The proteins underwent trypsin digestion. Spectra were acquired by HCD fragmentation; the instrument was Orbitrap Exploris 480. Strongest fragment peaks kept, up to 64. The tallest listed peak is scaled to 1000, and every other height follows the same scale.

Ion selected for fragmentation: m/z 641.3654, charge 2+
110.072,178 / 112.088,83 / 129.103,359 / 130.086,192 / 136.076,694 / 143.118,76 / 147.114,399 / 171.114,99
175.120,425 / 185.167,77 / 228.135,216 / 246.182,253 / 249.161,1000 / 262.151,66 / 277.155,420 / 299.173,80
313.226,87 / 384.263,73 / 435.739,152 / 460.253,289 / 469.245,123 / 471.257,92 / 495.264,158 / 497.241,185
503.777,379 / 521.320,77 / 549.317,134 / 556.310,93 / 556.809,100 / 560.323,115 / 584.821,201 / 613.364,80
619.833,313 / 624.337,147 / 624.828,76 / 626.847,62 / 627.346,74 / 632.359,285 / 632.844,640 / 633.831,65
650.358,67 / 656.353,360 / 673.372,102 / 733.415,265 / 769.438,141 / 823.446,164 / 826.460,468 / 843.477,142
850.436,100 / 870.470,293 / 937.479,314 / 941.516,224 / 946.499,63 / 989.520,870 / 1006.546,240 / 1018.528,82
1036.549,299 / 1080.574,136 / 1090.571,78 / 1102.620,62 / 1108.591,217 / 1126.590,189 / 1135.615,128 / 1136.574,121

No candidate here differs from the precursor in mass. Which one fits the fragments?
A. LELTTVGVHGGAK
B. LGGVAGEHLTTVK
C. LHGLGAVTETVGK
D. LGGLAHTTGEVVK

Answer: D, LGGLAHTTGEVVK.

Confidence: 0.99
Matched peaks:
ion	m/z
immonium H	110.072
y1-H2O	129.103
y1-NH3	130.086
a2	143.118
y1	147.114
b2	171.114
b3	228.135
y2	246.182
int GGLA	299.173
y8^2	435.739
b10^2	469.245
y9^2	471.257
a6	521.320
b6	549.317
y11^2	556.310
y11^2 13C	556.809
y12^2	584.821
y6	632.359
precursor-NH3^2	632.844
b7	650.358
y7	733.415
y8	870.470
b10	937.479
y9	941.516
b11-H2O	1018.528
b11	1036.549
b12	1135.615